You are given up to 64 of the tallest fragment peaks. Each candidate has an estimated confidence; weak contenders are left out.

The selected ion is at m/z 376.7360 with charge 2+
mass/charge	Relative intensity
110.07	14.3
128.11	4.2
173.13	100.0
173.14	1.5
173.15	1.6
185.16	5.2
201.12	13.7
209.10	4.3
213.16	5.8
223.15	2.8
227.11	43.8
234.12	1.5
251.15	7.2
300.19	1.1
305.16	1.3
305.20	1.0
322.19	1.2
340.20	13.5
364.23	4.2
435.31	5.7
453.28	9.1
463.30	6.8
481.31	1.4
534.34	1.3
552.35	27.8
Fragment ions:
227.11  y2 +AH
340.20  y3 +L
552.35  y5 +LV
201.12  b2 +TV
209.10  y2-H2O
322.19  y3-H2O
173.13  a2
185.16  int VL-CO
213.16  int VL
110.07  immonium H
Proposed peptide: TVLVLAH
Est. probability: 80%
Alternatives: TVVLLAH (5%); something unlisted (15%)
The order of two neighbouring residues is in doubt.
Precursor neutral mass: 751.457 Da

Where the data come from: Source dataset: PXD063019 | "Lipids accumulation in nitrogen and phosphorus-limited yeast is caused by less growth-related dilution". Organisms in this study: Yarrowia lipolytica and Rhodotorula toruloides. The sample: strain: IFO0880; material: cells; method: label-free data-dependent acquisition, Orbitrap Fusion Lumos. The sample was digested using trypsin. Peptides were fragmented with HCD.